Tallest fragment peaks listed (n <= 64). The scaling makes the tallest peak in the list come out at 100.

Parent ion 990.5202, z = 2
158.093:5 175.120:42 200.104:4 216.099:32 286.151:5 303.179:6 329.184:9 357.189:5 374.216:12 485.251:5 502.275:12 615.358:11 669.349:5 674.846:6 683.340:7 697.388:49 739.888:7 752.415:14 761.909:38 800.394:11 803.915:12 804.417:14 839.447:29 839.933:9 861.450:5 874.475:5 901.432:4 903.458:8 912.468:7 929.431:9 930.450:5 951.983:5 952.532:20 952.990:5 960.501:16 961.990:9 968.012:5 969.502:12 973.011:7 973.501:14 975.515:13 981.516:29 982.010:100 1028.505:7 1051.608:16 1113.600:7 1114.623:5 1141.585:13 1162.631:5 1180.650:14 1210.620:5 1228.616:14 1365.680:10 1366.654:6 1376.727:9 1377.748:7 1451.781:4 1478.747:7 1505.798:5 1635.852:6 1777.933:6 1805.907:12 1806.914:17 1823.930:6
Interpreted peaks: 175.120 [y1 +R], 303.179 [y2 +Q], 374.216 [y3 +A], 502.275 [y4 +Q], 615.358 [y5 +L], 752.415 [y6 +H], 839.447 [y7 +S], 952.532 [y8 +L], 1051.608 [y9 +V], 1180.650 [y10 +E], 697.388 [y12++ +GR], 761.909 [y13++ +E], 216.099 [b2 +SQ], 329.184 [b3 +L], 800.394 [b7], 929.431 [b8 +E], 1028.505 [b9 +V], 1141.585 [b10 +L], 1228.616 [b11 +S], 1365.680 [b12 +H], 683.340 [b12++], 1478.747 [b13 +L], 739.888 [b13++], 803.915 [b14++ +Q], 1805.907 [b16 +AQ], 903.458 [b16++], 158.093 [y1-NH3], 286.151 [y2-NH3], 357.189 [y3-NH3], 485.251 [y4-NH3], 1162.631 [y10-H2O], 1376.727 [y12-NH3], 1505.798 [y13-NH3], 874.475 [y15-NH3++], 1210.620 [b11-H2O], 1113.600 [a10], 1777.933 [a16], 981.516 [precursor-H2O++], 982.010 [precursor-NH3++], 200.104 [int(QA)], 804.417 [b14++ 13C], 1806.914 [b16 13C]
Rank 1: SQLEEGREVLSHLQAQR
Estimated confidence: 99%
Modified residues: none
Calculated monoisotopic mass: 1979.0185 Da
Share of listed intensity explained: 80%
Cleavages seen: 14 of 16
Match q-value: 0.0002
Protein match: Filensin (BFSP1, Q12934)
Protein positions: 223-239
Organism: Homo sapiens

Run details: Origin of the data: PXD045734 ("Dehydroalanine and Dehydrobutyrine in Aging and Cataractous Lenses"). The biological material was derived from Homo sapiens. Digestion of the proteins employed trypsin. Mass spectrometer: Q Exactive. Fragmentation method: HCD.